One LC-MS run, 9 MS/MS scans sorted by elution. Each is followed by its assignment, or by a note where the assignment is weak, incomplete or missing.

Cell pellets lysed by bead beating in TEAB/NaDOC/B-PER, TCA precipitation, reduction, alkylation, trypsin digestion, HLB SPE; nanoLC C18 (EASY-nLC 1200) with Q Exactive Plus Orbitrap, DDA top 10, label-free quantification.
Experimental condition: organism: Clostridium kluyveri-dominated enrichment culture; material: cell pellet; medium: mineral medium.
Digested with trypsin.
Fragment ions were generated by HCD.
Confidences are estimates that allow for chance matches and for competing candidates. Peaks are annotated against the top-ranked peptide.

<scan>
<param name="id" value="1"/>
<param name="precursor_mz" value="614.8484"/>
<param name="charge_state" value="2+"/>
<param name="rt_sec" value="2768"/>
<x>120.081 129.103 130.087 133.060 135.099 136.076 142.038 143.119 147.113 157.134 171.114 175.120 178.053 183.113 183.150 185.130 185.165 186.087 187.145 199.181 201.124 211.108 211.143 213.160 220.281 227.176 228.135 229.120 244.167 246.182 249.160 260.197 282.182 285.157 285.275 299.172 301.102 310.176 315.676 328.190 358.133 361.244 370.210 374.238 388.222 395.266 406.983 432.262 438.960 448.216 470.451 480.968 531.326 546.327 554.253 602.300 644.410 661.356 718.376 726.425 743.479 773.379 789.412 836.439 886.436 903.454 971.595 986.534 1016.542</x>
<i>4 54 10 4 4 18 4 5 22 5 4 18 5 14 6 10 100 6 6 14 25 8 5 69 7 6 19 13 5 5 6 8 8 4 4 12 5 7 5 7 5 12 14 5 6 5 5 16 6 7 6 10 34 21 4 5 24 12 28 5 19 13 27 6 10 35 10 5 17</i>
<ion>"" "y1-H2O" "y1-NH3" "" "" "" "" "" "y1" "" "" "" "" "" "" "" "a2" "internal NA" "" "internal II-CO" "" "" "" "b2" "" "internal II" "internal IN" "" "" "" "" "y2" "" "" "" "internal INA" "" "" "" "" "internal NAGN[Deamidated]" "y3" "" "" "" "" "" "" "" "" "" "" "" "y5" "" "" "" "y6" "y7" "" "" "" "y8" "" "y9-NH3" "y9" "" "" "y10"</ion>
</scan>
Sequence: VIINAGN[Deamidated]NATLK (0.95)
Molecular formula: C53H93N15O18
Share of listed intensity explained: 53%
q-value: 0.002

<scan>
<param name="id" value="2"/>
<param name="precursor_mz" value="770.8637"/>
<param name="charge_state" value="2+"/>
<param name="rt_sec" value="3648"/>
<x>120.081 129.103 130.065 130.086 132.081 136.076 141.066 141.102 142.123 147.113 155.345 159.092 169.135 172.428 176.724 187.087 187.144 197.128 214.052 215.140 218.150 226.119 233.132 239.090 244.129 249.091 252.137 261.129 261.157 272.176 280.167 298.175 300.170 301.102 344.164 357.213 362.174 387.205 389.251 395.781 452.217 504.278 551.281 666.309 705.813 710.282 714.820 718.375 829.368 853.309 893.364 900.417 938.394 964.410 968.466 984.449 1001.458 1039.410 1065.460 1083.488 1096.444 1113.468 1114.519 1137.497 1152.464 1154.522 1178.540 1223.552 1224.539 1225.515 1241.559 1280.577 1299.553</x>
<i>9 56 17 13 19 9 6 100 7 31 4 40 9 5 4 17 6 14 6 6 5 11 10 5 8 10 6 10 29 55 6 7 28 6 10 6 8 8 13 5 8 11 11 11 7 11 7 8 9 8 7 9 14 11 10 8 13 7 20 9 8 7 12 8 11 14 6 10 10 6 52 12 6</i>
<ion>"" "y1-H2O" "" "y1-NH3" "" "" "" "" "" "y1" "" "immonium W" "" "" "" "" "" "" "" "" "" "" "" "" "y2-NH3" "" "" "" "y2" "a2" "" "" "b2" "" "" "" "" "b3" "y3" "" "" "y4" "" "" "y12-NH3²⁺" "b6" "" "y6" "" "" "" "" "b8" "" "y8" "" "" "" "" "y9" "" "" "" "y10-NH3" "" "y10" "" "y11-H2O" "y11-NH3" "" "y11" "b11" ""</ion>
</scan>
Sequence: IWSADDLDVDKNK + a sodium ion in place of a proton (+21.982 Da) (site open) (0.90)

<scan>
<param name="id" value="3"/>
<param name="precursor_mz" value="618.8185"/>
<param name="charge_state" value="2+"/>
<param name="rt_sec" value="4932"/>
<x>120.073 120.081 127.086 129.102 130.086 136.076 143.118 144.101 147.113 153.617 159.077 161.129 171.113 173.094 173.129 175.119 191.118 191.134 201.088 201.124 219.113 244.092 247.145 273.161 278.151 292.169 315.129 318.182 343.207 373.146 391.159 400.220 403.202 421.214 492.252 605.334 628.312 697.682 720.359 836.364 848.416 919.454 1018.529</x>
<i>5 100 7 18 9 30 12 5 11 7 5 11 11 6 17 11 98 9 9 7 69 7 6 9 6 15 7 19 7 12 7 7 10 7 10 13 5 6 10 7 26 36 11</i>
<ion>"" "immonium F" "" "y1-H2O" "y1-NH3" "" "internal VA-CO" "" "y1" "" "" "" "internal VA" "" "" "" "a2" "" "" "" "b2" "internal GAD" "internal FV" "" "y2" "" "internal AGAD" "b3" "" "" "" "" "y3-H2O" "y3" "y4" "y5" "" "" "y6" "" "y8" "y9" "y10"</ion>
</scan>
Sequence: AFVAGADIAE[Methyl]MK (0.75); or AFVAGADIAEMK[Methyl] (0.10)

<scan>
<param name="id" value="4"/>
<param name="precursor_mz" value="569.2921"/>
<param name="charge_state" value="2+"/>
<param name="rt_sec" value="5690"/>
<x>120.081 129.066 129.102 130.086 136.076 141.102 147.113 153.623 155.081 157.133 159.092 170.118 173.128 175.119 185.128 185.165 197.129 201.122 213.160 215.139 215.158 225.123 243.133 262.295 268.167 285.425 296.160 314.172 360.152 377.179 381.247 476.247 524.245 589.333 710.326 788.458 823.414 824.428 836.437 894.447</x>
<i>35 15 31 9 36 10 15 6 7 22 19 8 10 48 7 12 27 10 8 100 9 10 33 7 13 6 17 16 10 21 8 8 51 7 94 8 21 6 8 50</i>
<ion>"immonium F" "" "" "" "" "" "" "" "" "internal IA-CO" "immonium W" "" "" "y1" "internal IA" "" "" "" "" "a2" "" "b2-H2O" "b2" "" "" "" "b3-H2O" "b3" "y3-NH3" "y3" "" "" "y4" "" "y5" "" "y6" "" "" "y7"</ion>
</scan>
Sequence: EIAIWFSDR via the M+1 peak (0.99)
Molecular formula: C53H77N13O15
Share of listed intensity explained: 66%
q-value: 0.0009

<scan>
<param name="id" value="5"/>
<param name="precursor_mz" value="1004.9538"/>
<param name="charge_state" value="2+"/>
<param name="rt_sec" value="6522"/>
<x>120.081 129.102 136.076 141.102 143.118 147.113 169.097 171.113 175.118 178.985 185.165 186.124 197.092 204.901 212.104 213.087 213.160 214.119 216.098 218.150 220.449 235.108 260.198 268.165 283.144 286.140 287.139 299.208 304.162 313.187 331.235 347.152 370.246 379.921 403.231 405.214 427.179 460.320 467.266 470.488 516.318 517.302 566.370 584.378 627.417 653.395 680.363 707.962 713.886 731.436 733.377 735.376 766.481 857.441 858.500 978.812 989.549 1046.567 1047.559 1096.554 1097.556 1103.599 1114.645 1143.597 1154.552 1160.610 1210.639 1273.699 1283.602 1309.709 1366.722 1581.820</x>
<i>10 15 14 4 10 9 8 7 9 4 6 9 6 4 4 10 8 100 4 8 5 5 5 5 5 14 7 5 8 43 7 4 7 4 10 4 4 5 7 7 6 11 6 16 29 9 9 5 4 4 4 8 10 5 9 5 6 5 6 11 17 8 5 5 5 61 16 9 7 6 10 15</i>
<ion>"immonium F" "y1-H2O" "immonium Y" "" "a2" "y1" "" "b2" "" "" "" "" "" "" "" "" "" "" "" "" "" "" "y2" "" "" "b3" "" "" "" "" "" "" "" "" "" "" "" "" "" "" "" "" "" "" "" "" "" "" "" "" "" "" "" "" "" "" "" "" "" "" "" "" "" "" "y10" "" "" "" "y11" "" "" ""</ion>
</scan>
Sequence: AVDFYEEGYNC[Carbamidomethyl]AESIIK via the M+1 peak (0.90)
Molecular formula: C89H130N20O31S
Share of listed intensity explained: 13%
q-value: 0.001

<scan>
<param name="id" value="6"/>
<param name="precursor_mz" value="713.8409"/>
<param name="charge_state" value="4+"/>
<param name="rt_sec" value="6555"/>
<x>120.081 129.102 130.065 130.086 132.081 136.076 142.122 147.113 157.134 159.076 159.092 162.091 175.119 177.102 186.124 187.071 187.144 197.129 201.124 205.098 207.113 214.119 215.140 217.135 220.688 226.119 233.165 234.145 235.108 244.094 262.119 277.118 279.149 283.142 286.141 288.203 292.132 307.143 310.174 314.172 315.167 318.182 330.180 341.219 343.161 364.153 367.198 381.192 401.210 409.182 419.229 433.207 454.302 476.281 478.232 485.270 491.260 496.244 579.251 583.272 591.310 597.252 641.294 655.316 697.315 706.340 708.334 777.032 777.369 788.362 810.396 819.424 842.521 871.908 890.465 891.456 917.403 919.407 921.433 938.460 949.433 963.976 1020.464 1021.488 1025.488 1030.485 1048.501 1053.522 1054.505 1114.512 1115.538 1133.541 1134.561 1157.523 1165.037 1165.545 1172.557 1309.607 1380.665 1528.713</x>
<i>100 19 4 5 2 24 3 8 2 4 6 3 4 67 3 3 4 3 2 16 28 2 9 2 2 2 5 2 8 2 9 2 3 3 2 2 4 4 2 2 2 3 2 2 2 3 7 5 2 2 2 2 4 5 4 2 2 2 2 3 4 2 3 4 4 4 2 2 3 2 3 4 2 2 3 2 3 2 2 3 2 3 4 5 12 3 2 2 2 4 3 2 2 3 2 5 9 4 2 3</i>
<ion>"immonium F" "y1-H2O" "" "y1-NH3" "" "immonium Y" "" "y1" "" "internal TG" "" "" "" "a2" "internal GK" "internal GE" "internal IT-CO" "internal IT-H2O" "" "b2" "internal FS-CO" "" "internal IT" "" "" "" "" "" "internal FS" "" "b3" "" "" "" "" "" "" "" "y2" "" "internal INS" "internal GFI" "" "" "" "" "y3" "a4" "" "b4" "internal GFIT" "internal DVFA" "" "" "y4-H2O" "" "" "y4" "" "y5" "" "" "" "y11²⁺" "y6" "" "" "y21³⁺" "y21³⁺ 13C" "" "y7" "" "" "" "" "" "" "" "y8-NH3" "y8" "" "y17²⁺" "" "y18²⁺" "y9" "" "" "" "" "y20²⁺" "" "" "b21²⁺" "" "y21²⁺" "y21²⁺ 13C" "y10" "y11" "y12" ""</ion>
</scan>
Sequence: GFGFITGEDGKDVFAHFSQINSEGYK via the M+2 peak (0.99)
Molecular formula: C130H184N32O41
Share of listed intensity explained: 73%
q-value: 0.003

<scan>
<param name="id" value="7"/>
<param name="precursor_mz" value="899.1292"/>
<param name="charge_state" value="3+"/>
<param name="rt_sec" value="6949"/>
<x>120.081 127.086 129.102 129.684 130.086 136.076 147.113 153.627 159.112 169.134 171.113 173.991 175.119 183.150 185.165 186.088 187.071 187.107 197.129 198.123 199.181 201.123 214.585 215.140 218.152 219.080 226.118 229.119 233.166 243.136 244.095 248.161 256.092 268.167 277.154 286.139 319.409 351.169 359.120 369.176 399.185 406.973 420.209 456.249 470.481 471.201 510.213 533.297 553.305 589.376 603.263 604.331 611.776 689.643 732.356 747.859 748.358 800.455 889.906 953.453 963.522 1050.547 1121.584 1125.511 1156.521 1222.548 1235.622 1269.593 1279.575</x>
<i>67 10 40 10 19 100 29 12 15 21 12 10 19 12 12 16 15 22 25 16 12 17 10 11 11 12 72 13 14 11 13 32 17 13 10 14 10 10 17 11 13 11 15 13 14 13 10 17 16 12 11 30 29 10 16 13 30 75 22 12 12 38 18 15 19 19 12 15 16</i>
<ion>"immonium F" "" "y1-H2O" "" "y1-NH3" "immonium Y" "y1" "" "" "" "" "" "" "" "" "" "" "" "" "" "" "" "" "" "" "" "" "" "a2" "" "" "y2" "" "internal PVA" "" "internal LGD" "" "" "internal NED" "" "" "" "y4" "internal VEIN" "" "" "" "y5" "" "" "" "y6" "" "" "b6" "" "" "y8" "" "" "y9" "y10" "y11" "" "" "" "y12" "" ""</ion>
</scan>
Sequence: FLNEDLLGESVEINASYPVALGDTK via the M+1 peak (0.90)
Molecular formula: C120H188N28O42
Share of listed intensity explained: 44%
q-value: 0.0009

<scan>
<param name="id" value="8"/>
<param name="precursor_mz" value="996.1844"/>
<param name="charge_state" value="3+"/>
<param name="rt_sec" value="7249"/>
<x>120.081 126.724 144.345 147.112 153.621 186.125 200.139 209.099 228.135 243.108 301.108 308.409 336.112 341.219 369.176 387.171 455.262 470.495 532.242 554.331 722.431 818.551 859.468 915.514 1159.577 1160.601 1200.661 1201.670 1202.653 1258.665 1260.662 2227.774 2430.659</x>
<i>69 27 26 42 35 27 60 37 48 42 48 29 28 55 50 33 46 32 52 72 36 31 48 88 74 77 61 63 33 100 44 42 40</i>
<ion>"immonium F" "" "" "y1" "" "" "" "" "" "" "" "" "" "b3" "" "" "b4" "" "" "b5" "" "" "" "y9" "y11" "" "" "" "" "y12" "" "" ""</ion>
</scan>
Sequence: VIQNVVEAAEFQVSNVVDEPTAASEVLK via the M+1 peak (0.80)

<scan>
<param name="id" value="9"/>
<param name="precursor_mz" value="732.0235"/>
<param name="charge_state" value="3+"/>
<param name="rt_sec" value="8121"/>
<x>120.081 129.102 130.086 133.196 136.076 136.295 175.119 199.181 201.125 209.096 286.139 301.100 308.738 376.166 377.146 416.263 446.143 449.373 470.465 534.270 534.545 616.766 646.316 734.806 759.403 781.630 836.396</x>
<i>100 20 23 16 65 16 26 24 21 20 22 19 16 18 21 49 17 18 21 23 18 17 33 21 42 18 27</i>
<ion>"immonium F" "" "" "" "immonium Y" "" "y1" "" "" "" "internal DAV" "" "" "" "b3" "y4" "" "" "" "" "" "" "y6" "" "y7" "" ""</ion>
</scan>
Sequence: FNDAGIEYFYTLIDDAVAR via the M+1 peak (0.90)
Molecular formula: C101H145N23O32
Share of listed intensity explained: 49%
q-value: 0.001